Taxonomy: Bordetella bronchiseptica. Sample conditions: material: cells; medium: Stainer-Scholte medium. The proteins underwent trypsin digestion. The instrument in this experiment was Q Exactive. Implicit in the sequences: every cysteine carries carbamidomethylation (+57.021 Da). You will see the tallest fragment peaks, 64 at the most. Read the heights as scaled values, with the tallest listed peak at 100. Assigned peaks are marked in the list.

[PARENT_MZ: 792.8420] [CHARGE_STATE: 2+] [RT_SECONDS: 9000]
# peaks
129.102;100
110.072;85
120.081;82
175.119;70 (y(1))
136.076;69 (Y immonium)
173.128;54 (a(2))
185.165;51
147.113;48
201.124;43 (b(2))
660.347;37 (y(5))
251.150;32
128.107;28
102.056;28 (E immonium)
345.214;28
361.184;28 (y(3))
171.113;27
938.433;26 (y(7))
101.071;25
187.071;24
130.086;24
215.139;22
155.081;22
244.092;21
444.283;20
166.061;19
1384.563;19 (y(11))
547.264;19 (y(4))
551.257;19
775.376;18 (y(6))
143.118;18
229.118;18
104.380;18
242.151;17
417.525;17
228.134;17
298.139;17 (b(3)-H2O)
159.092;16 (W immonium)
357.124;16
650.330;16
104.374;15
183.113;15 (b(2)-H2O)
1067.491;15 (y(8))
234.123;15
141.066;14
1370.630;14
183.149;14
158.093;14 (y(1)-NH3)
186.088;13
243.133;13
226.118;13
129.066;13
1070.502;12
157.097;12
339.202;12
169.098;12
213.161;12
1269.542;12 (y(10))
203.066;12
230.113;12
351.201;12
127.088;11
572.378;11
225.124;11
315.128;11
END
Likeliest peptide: VTDSDEYDLWGER [almost certain, 99%]
Modified residues: none
Mass error: -2.9 ppm
Share of listed intensity explained: 32%
Bond coverage: 9 of 12
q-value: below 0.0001
Source protein: Ribosomal protein uS12 methylthiotransferase RimO (rimO, Q7WQS2)
Stretches of unproven order: V1-T2, S4-D5, G11-E12